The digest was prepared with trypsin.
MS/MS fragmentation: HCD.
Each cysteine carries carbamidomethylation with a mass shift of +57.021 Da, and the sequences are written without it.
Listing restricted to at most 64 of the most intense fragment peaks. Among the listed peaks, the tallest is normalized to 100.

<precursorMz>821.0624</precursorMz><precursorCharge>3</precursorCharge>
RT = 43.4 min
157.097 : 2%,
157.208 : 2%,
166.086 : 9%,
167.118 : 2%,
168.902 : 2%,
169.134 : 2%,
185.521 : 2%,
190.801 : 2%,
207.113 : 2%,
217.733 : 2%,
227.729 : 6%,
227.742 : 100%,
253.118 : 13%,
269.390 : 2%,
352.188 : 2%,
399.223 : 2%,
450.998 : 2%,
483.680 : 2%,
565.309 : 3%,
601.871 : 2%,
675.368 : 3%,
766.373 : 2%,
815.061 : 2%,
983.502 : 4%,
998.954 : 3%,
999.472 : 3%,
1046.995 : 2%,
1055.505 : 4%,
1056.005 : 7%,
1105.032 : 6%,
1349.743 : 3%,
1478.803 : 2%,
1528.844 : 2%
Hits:
- LGVEPSDVDCVSVQHICTIVSF (tentative, 60%)
Marked peaks: 166.09 [y1], 253.12 [y2], 352.19 [y3], 399.22 [b4], 766.37 [y13-H2O²⁺], 815.06 [parent-H2O³⁺], 998.95 [b18²⁺], 1047.00 [b19-NH3²⁺], 1055.51 [b19²⁺], 1056.01 [b19²⁺+i], 1105.03 [b20²⁺]